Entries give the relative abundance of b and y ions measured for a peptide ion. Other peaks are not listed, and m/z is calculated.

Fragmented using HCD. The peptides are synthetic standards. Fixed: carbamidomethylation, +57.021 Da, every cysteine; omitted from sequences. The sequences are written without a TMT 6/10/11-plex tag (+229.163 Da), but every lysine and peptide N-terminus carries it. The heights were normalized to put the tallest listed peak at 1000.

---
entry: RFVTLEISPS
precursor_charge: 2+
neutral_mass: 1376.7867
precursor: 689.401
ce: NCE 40
mzs: [203.103, 290.135, 386.271, 423.774, 488.295, 533.340, 544.837, 588.353, 632.408, 733.456, 846.540, 975.582, 1088.667, 1175.699]
intensities: [960, 140, 70, 80, 1000, 30, 170, 150, 40, 50, 80, 670, 50, 80]
assignment: ["y(2)", "y(3)", "b(1)", "b(5)++", "b(6)++", "b(2)", "b(7)++", "b(8)++", "b(3)", "b(4)", "b(5)", "b(6)", "b(7)", "b(8)"]

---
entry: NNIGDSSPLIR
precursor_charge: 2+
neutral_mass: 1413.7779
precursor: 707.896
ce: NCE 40
mzs: [175.119, 288.203, 344.213, 401.287, 458.256, 498.340, 571.340, 585.372, 628.362, 672.404, 743.389, 787.431, 830.421, 844.452, 917.453, 957.536, 1014.505, 1071.579, 1127.589, 1240.673]
intensities: [770, 70, 400, 10, 560, 190, 240, 80, 110, 1000, 540, 50, 170, 210, 300, 80, 20, 100, 100, 70]
assignment: ["y(1)", "y(2)", "b(1)", "y(3)", "b(2)", "y(4)", "b(3)", "y(5)", "b(4)", "y(6)", "b(5)", "y(7)", "b(6)", "y(8)", "b(7)", "y(9)", "b(8)", "y(10)", "b(9)", "b(10)"]

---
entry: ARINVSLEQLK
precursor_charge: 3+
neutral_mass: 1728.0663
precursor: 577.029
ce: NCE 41
mzs: [229.158, 245.184, 285.700, 301.207, 342.721, 376.276, 392.256, 435.772, 457.308, 489.360, 492.314, 556.835, 570.393, 617.418, 620.864, 677.406, 684.435, 746.461, 783.504, 859.545, 870.536, 946.577, 983.620, 1045.646, 1112.662, 1159.688, 1240.721, 1272.772, 1353.805]
intensities: [150, 10, 10, 60, 210, 1000, 70, 440, 60, 630, 180, 420, 20, 370, 290, 40, 100, 340, 60, 120, 180, 130, 70, 30, 240, 20, 70, 10, 20]
assignment: ["b(2)++", "y(2)++", "b(3)++", "b(1)", "b(4)++", "y(1)", "b(5)++", "b(6)++", "b(2)", "y(2)", "b(7)++", "b(8)++", "b(3)", "y(3)", "b(9)++", "b(10)++", "b(4)", "y(4)", "b(5)", "y(5)", "b(6)", "y(6)", "b(7)", "y(7)", "b(8)", "y(8)", "b(9)", "y(9)", "b(10)"]

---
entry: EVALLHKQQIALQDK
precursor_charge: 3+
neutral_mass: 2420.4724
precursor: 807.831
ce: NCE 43
mzs: [359.213, 376.276, 458.281, 491.303, 529.318, 619.361, 625.405, 642.402, 689.435, 732.445, 755.486, 803.482, 892.545, 916.567, 1044.625]
intensities: [850, 370, 600, 90, 1000, 80, 40, 690, 30, 50, 310, 80, 60, 20, 10]
assignment: ["b(1)", "y(1)", "b(2)", "y(2)", "b(3)", "y(3)", "b(7)++", "b(4)", "b(8)++", "y(4)", "b(5)", "y(5)", "b(6)", "y(6)", "y(7)"]

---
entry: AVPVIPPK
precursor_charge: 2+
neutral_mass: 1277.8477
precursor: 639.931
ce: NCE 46
mzs: [301.207, 376.276, 400.276, 473.328, 497.328, 570.381, 596.397, 683.465, 709.481]
intensities: [1000, 600, 520, 450, 80, 480, 190, 30, 30]
assignment: ["b(1)", "y(1)", "b(2)", "y(2)", "b(3)", "y(3)", "b(4)", "y(4)", "b(5)"]

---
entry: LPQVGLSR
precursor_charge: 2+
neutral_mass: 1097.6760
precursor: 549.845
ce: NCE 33
mzs: [175.119, 262.151, 343.254, 378.722, 432.257, 440.307, 531.325, 568.366, 659.383, 667.434, 724.456, 756.436, 837.540, 924.572]
intensities: [190, 20, 820, 70, 30, 10, 40, 110, 20, 70, 120, 1000, 70, 70]
assignment: ["y(1)", "y(2)", "b(1)", "y(7)++", "y(4)", "b(2)", "y(5)", "b(3)", "y(6)", "b(4)", "b(5)", "y(7)", "b(6)", "b(7)"]

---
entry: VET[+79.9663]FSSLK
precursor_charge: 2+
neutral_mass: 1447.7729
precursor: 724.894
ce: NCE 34
mzs: [329.239, 376.276, 458.281, 489.360, 576.392, 639.295, 663.424, 810.492, 991.506]
intensities: [930, 1000, 910, 330, 390, 60, 670, 950, 40]
assignment: ["b(1)", "y(1)", "b(2)", "y(2)", "y(3)", "b(3)", "y(4)", "y(5)", "y(6)"]

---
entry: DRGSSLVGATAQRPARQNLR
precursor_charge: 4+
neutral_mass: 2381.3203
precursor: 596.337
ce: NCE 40
mzs: [175.119, 251.153, 279.664, 288.203, 345.197, 366.696, 380.223, 423.238, 427.751, 461.264, 472.772, 480.271, 501.283, 510.285, 513.294, 530.305, 536.801, 566.315, 587.325, 622.843, 655.874, 661.034, 686.873, 691.392, 719.903, 732.384, 736.743, 769.437, 854.495, 941.522, 1104.612]
intensities: [1000, 167, 42, 42, 333, 125, 42, 333, 125, 42, 333, 167, 458, 250, 208, 125, 250, 208, 375, 208, 83, 83, 125, 167, 417, 83, 208, 250, 83, 83, 83]
assignment: ["y(1)", "b(2)++", "b(3)++", "y(2)", "b(1)", "b(5)++", "y(9)+++", "b(6)++", "y(7)++", "y(12)+++", "b(7)++", "y(13)+++", "b(8)++", "b(13)+++", "y(14)+++", "y(4)", "b(9)++", "b(15)+++", "b(10)++", "b(11)++", "y(11)++", "b(17)+++", "b(12)++", "y(12)++", "y(13)++", "b(5)", "b(19)+++", "y(14)++", "y(7)", "y(18)++", "b(19)++"]

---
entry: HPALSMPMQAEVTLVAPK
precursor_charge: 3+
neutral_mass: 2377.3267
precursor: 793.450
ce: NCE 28
mzs: [237.168, 367.229, 368.221, 376.276, 433.741, 473.328, 482.268, 535.319, 544.366, 547.788, 611.817, 643.434, 647.336, 648.403, 711.857, 735.435, 756.518, 761.391, 811.915, 857.566, 866.476, 868.457, 917.991, 953.510, 956.634, 1085.677, 1094.569, 1156.714, 1222.627, 1293.665, 1422.707, 1521.776]
intensities: [10, 90, 20, 120, 20, 1000, 20, 30, 610, 30, 210, 510, 320, 30, 640, 40, 130, 350, 330, 210, 250, 90, 70, 20, 50, 20, 50, 10, 40, 20, 20, 10]
assignment: ["y(2)++", "b(1)", "b(5)++", "y(1)", "b(6)++", "y(2)", "b(7)++", "b(3)", "y(3)", "b(8)++", "b(9)++", "y(4)", "b(10)++", "b(4)", "b(11)++", "b(5)", "y(5)", "b(12)++", "b(13)++", "y(6)", "b(6)", "b(14)++", "b(15)++", "b(16)++", "y(7)", "y(8)", "b(8)", "y(9)", "b(9)", "b(10)", "b(11)", "b(12)"]

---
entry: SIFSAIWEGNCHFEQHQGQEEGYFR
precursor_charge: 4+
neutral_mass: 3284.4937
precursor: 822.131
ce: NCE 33
mzs: [175.119, 430.286, 542.272, 577.355, 625.781, 664.387, 671.315, 708.298, 735.424, 751.312, 767.695, 813.338, 816.396, 827.866, 848.508, 896.395, 954.451, 976.411, 985.437, 1018.480, 1034.587, 1061.943, 1113.496, 1126.464, 1219.504]
intensities: [130, 80, 190, 120, 70, 250, 170, 100, 980, 70, 110, 140, 130, 80, 1000, 180, 120, 100, 430, 160, 130, 370, 170, 150, 270]
assignment: ["y(1)", "b(2)", "y(4)", "b(3)", "y(10)++", "b(4)", "y(5)", "y(17)+++", "b(5)", "y(18)+++", "b(17)+++", "y(19)+++", "b(12)++", "y(13)++", "b(6)", "y(14)++", "b(14)++", "y(15)++", "y(8)", "b(15)++", "b(7)", "y(17)++", "y(9)", "y(18)++", "y(19)++"]

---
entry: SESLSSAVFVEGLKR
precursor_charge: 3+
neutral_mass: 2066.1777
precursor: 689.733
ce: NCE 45
mzs: [175.119, 317.202, 351.745, 446.245, 532.377, 533.277, 646.361, 702.482, 733.393, 820.425, 831.525, 891.462, 930.593, 990.531, 1077.662, 1137.599, 1334.799, 1421.831]
intensities: [860, 280, 340, 490, 90, 1000, 560, 460, 480, 810, 200, 850, 240, 410, 250, 140, 140, 200]
assignment: ["y(1)", "b(1)", "y(4)++", "b(2)", "y(2)", "b(3)", "b(4)", "y(4)", "b(5)", "b(6)", "y(5)", "b(7)", "y(6)", "b(8)", "y(7)", "b(9)", "y(10)", "y(11)"]

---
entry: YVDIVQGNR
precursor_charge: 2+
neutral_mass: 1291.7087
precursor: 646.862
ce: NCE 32
mzs: [175.119, 289.162, 346.183, 393.234, 474.242, 492.302, 573.310, 607.329, 686.394, 720.413, 801.421, 819.481, 900.490, 947.540, 1004.561, 1118.604]
intensities: [220, 20, 70, 310, 50, 150, 100, 1000, 940, 570, 290, 470, 420, 210, 80, 210]
assignment: ["y(1)", "y(2)", "y(3)", "b(1)", "y(4)", "b(2)", "y(5)", "b(3)", "y(6)", "b(4)", "y(7)", "b(5)", "y(8)", "b(6)", "b(7)", "b(8)"]